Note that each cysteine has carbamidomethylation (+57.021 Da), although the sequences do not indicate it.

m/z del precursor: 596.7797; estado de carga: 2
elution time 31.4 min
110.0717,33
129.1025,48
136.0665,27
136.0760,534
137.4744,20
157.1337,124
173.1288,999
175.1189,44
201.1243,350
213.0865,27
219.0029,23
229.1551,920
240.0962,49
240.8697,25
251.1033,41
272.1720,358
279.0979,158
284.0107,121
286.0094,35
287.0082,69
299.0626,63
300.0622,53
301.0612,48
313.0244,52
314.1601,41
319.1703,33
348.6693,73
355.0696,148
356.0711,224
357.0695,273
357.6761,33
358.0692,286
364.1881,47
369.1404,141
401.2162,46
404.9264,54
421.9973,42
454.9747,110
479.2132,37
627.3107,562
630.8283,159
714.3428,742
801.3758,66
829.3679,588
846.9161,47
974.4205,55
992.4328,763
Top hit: SLYDSPQ(deam)EPR - secure
Formula: C51H77N13O20; Calculated monoisotopic mass: 1191.5408 Da; Explained intensity: 62%; Source protein: Docking protein 2 (DOK2, O60496); Location: 355-364; Species: Homo sapiens; Order not shown by the fragments: S1-L2, P6-Q7
Fragment matches:
y1 175.12
y2 272.17
y3 401.22
y5 627.31
y5^2+ 314.16
y6 714.34
y6^2+ 357.68
y7 829.37
y8 992.43
b2 201.12
b3 364.19
b4 479.21
y6-H2O^2+ 348.67
y8-H2O 974.42
a2 173.13
internal YD-CO 251.10
internal YD 279.10
imm. Y 136.08

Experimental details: Organism(s): Homo sapiens. Frag. method: HCD.